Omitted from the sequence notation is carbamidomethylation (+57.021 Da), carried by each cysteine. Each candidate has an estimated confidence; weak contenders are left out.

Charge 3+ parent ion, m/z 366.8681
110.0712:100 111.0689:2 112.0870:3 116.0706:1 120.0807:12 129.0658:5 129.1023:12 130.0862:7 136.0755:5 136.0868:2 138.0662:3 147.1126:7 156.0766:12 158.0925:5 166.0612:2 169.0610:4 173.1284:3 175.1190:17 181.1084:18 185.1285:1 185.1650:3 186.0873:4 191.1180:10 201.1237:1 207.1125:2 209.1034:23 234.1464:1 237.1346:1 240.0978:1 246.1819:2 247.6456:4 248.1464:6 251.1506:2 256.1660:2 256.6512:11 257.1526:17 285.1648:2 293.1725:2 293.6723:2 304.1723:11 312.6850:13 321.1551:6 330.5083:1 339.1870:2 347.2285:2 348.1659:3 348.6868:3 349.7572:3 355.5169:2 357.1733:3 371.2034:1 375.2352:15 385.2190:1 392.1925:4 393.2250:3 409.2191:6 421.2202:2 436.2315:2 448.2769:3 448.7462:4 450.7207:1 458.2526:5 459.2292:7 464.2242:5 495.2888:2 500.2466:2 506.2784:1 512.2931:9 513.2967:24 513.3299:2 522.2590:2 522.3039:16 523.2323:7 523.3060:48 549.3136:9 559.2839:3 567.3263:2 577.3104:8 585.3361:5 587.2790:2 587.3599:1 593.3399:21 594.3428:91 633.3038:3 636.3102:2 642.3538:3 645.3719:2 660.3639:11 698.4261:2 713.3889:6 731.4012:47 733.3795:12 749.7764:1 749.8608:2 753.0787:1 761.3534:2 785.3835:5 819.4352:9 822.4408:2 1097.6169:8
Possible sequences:
1) GQQSIHTTVK (0.99)
Formula: C46H79N15O16; Calculated mass: 1097.5829 Da; Error: -0.4 ppm; Intensity explained: 21%; Cleavages seen: 8 of 9; Precursor neutral mass: 1097.582 Da
Assigned peaks: 147.1126: y1 | 246.1819: y2 | 347.2285: y3 | 448.2769: y4 | 585.3361: y5 | 293.1725: y5++ | 698.4261: y6 | 393.2250: y7++ | 186.0873: b2 | 129.1023: y1-H2O | 130.0862: y1-NH3 | 567.3263: y5-H2O | 448.7462: y8-NH3++ | 169.0610: b2-NH3 | 633.3038: b6-H2O | 158.0925: a2 | 110.0712: imm H

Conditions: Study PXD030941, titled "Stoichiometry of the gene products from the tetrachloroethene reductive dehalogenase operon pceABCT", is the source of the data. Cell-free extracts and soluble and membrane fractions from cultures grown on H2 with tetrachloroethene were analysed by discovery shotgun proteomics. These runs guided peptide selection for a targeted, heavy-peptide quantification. The peptides result from digestion with trypsin. Acquisition instrument: Orbitrap Exploris 480.